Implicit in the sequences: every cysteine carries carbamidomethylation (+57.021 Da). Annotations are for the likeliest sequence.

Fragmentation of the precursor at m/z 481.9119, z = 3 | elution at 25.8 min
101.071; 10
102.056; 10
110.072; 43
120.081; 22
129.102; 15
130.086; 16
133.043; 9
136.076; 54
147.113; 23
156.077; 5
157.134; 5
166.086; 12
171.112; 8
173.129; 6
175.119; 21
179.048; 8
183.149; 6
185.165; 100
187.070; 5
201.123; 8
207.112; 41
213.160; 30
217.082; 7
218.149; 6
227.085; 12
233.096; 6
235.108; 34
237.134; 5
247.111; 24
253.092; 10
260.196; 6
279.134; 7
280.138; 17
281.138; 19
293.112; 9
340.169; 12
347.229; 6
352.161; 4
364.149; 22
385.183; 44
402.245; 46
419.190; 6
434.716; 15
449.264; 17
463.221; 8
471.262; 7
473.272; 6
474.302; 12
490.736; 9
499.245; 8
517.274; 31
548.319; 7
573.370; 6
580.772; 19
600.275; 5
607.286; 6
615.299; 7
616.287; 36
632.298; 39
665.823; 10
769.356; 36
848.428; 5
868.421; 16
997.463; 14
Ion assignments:
imm. E	102.056
imm. H	110.072
imm. Y	136.076
VA internal	171.112
y1	175.119
a2	185.165
AY-CO internal	207.112
b2	213.160
AY internal	235.108
VH internal	237.134
HD internal	253.092
YE internal	293.112
VHD internal	352.161
AYE internal	364.149
y7²⁺	385.183
y4	402.245
y8²⁺	434.716
VAYE internal	463.221
y9²⁺	499.245
y5	517.274
y10²⁺	580.772
y11-H2O²⁺	607.286
y11²⁺	616.287
y6	632.298
y12²⁺	665.823
y7	769.356
y8	868.421
y9	997.463
Sequence: IVAYEVHDN[Deamidated]GIGR
Reliability: 99%
Could also be: none
Elemental formula: C63H98N18O21; Theoretical neutral mass: 1442.7154 Da; Precursor mass error: -1.1 ppm; Cleavages seen: 10 of 12; Residues whose order the peaks leave open: G10-G12

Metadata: The peptides result from digestion with trypsin. Measured on Q Exactive HF (HCD).